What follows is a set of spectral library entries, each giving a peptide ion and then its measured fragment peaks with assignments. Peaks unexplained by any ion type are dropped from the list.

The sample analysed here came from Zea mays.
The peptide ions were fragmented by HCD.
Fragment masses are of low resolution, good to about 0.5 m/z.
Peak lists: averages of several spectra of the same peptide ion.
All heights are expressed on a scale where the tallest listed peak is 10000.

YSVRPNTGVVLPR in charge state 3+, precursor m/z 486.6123
136.11 | 8188 (immonium Y),
157.17 | 226 (y1-H2O+),
158.19 | 270 (y1-NH3+),
175.22 | 1328 (y1+),
223.22 | 1375 (a2+),
251.18 | 473 (b2+),
255.25 | 1870 (y2-NH3+),
272.27 | 2263 (y2+),
385.40 | 1943 (y3+),
386.39 | 396 (y3+ isotope),
438.51 | 373 (b8++),
484.45 | 5317 (y4+),
506.38 | 511 (b4+),
583.54 | 1202 (y5+),
584.50 | 414 (y5+ isotope),
604.68 | 4504 (y11++),
639.19 | 1395 (y12-H2O++),
640.47 | 1697 (y6+),
641.56 | 495 (y6+ isotope),
648.22 | 10000 (y12++),
717.52 | 696 (b6+),
718.50 | 318 (b6+ isotope),
741.56 | 342 (y7+),
858.46 | 372 (b8-NH3+),
875.52 | 2408 (b8+),
876.52 | 1168 (b8+ isotope),
946.63 | 876 (a9+),
952.64 | 1442 (y9+),
953.65 | 675 (y9+ isotope),
974.60 | 732 (b9+),
975.58 | 432 (b9+ isotope)
Probability: 99%

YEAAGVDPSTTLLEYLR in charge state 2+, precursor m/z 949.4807
175.11 | 1581 (y1+),
288.13 | 501 (y2+),
364.08 | 3125 (b3+),
693.35 | 811 (y5+),
694.49 | 426 (y5+ isotope),
806.46 | 657 (y6+),
872.43 | 585 (b9-H2O+),
1008.54 | 854 (y8+),
1192.63 | 10000 (y10+),
1193.66 | 5933 (y10+ isotope),
1605.90 | 309 (y15+)
Probability: 99%

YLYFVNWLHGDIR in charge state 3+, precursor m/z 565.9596
120.15 | 1304 (immonium F),
136.09 | 10000 (immonium Y),
159.04 | 603 (immonium W),
175.06 | 1042 (y1+),
249.12 | 4993 (a2+),
271.14 | 268 (y2-NH3+),
277.13 | 1600 (b2+),
288.12 | 5820 (y2+),
440.21 | 264 (b3+),
448.93 | 470 (y7++),
460.15 | 1051 (y4+),
505.87 | 814 (y8++),
555.34 | 670 (y9++),
597.25 | 2747 (y5+),
598.30 | 781 (y5+ isotope),
629.04 | 864 (y10++),
710.41 | 2996 (y6+),
711.39 | 770 (y6+ isotope),
896.45 | 884 (y7+),
897.42 | 538 (y7+ isotope),
1010.49 | 1671 (y8+),
1011.50 | 1005 (y8+ isotope),
1109.58 | 770 (y9+),
1110.61 | 401 (y9+ isotope)
Probability: 99%

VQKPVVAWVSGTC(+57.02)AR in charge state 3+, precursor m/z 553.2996
157.04 | 1058 (y1-H2O+),
175.07 | 1556 (y1+),
228.10 | 1433 (b2+),
367.10 | 837 (y7-NH3++ or y7-H2O++),
455.26 | 454 (b8++),
495.26 | 1099 (b9-H2O++ or y9-H2O++),
535.22 | 360 (b5-NH3+),
564.18 | 2688 (y5+),
565.18 | 774 (y5+ isotope),
651.24 | 10000 (y6+),
652.25 | 4062 (y6+ isotope),
722.39 | 1486 (b7+),
723.35 | 753 (b7+ isotope),
750.35 | 2117 (y7+),
751.35 | 867 (y7+ isotope),
908.46 | 929 (b8+),
936.39 | 597 (y8+),
1007.41 | 491 (y9+)
Probability: 99%

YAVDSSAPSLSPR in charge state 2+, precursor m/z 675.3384
175.09 | 2309 (y1+),
207.22 | 5147 (a2+),
235.15 | 9130 (b2+),
272.13 | 1315 (y2+),
334.30 | 1283 (b3+),
359.22 | 1565 (y3+),
559.51 | 1235 (y5+),
656.48 | 10000 (y6+),
657.47 | 3164 (y6+ isotope),
727.58 | 3461 (y7+),
728.66 | 1352 (y7+ isotope),
814.56 | 3383 (y8+),
901.59 | 5256 (y9+),
902.49 | 1379 (y9+ isotope),
1016.61 | 8415 (y10+),
1017.55 | 2513 (y10+ isotope),
1115.64 | 3319 (y11+),
1116.68 | 1279 (y11+ isotope),
1186.61 | 1242 (y12+)
Probability: 99%